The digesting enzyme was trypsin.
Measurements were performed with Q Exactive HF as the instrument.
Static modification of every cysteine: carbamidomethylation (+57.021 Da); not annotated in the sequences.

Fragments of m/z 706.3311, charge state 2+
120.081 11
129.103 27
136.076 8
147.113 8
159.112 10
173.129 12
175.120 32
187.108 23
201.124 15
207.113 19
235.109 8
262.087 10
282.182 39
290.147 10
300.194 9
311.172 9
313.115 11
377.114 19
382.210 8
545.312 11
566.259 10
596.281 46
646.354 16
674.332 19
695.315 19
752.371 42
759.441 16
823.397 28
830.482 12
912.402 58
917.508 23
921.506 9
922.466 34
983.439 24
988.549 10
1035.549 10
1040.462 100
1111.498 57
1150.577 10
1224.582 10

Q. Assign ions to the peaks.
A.
175.120,y(1) +R
290.147,y(2) +D
566.259,y(4) +FE
823.397,y(6) +KE
922.466,y(7) +V
1035.549,y(8) +I
1150.577,y(9) +D
262.087,b(2) +M(+15.99)N
377.114,b(3) +D
313.115,b(3)-64
674.332,precursor-64(2+)
120.081,immonium F

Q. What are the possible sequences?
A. M(+15.99)NDIVKEFEDR
Est. probability: 99%

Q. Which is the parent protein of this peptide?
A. Arginine--tRNA ligase, cytoplasmic (RARS1, P54136), residues 342 to 352.

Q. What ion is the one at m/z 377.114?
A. m/z 377.114 corresponds to b(3), i.e. the first 3 residues (MND), charge 1+.

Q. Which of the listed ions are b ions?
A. b2 and b3.